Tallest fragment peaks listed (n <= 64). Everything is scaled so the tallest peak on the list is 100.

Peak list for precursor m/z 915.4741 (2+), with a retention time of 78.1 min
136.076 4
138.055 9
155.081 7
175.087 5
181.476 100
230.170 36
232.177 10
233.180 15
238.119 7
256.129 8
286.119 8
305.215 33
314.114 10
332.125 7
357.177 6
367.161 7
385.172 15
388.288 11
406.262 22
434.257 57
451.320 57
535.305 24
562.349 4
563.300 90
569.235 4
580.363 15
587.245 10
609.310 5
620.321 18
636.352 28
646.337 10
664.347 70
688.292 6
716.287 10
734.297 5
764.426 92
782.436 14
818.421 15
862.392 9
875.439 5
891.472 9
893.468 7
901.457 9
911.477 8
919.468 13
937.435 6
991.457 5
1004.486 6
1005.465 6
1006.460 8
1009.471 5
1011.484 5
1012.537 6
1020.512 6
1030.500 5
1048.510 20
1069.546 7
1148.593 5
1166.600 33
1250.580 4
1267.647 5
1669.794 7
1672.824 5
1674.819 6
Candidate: [TMTpro]-EETPGTEW[Oxidation]EK[TMTpro] (90%)
Precursor error: -0.2 ppm | Share of listed intensity explained: 70% | Bonds covered: 9 of 9 | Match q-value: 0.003 | Measured neutral mass: 1828.934 Da
Ions assigned: 764.426 y3-H2O; 563.300 b2; 664.347 b3; 434.257 b1; 451.320 y1; 1166.600 y7; 305.215 cleaved tag; 636.352 a3; 535.305 a2; 406.262 a1; 1048.510 b7; 580.363 y2; 818.421 b5; 385.172 internal ETPG; 782.436 y3; 919.468 b6; 716.287 internal PGTEW[Oxidation]E; 646.337 b3-H2O; 587.245 internal PGTEW[Oxidation]; 314.114 internal EW[Oxidation]-H2O; 891.472 a6; 901.457 b6-H2O; 911.477 y4; 256.129 internal TPG; 238.119 internal TPG-H2O; 155.081 internal PG; 1069.546 y6; 893.468 y4-H2O; 332.125 internal EW[Oxidation]; 357.177 internal TPGT; 1020.512 a7; 1148.593 y7-H2O; 1030.500 b7-H2O; 1267.647 y8; 1250.580 b8; 562.349 y2-H2O

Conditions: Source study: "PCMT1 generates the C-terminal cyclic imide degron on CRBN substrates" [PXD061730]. The study covers Homo sapiens and Mus musculus. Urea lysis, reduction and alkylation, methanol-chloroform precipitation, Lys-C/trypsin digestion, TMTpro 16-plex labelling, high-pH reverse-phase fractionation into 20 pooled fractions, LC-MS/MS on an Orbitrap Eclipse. Conditions of this sample: run type: fraction series; material: hippocampus; tmt channels: wild type and Crbn knockout mice (4 each); fraction: 7. Protease: trypsin. Precursors were fragmented using HCD; instrument: Orbitrap Eclipse.